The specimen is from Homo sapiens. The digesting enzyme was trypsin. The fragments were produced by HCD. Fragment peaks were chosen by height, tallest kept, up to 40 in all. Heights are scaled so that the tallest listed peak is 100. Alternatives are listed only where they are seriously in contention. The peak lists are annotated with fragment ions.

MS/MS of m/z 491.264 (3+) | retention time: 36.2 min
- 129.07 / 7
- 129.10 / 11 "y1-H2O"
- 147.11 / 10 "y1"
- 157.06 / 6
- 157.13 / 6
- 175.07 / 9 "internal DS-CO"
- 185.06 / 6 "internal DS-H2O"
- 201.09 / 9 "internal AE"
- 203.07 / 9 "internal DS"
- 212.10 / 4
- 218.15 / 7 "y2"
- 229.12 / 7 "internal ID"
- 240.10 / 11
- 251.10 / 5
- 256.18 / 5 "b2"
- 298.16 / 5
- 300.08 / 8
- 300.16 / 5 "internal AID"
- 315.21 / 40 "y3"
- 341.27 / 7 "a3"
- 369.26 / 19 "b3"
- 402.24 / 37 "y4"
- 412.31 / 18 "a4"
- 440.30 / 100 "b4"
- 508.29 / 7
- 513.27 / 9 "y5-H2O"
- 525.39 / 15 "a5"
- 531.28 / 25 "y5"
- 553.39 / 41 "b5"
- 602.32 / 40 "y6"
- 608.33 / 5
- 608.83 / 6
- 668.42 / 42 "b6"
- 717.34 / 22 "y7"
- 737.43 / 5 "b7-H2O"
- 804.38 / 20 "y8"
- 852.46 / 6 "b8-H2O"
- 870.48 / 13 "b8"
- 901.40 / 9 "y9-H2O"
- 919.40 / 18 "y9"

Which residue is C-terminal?
Lysine [K].

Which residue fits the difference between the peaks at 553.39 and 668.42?
The difference is 115.03, which corresponds to aspartate (D), residue mass 115.03.

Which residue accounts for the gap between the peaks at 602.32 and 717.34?
It works out to 115.02, which fits aspartate (D) (residue mass 115.03).

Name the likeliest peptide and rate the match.
RVIAIDSDAESPAK (prob. 99%)